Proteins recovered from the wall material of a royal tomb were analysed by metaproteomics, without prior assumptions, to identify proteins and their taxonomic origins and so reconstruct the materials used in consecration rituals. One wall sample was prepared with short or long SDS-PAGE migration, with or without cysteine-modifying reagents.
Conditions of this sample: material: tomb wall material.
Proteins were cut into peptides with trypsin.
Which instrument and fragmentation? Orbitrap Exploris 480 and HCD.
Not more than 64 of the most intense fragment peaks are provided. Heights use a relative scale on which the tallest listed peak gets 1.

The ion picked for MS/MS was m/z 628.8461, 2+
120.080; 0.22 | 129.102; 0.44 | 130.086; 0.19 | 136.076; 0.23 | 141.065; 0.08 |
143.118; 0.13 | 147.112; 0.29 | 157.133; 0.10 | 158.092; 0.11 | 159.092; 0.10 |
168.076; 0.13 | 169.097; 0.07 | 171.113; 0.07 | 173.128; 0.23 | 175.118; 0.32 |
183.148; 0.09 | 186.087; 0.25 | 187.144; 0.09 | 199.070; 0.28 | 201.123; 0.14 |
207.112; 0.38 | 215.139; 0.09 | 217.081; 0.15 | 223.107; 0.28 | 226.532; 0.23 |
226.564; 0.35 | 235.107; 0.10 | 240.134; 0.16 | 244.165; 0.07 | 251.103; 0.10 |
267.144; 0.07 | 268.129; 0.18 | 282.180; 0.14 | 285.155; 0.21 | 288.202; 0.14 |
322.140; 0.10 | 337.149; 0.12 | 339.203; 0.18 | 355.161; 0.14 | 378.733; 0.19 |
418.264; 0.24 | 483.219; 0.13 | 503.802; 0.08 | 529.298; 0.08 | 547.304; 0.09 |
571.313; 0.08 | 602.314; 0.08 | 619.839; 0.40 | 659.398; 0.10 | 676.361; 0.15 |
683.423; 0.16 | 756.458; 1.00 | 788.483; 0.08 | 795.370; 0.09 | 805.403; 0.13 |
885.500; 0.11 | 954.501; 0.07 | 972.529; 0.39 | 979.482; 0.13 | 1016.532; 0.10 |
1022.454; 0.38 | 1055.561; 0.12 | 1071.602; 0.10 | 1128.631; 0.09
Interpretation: QGVSEPLQTGIK
How sure: 0.99
Mods: none
Mass error: +0.3 ppm
Bond coverage: 7 of 11
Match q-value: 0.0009
Measured neutral mass: 1255.678 Da
Fragment assignments: 129.102: y1-H2O; 130.086: y1-NH3; 143.118: internal GI-CO; 147.112: y1; 158.092: a2; 168.076: b2-H2O; 171.113: internal GI; 186.087: b2; 199.070: internal SE-H2O; 217.081: internal SE; 267.144: b3-H2O; 268.129: b3-NH3; 285.155: b3; 339.203: internal PLQ; 355.161: b4-NH3; 378.733: y7++; 418.264: y4; 483.219: b5-H2O; 529.298: y5-NH3; 619.839: precursor-H2O++; 756.458: y7; 885.500: y8; 972.529: y9; 979.482: b10-H2O; 1071.602: y10; 1128.631: y11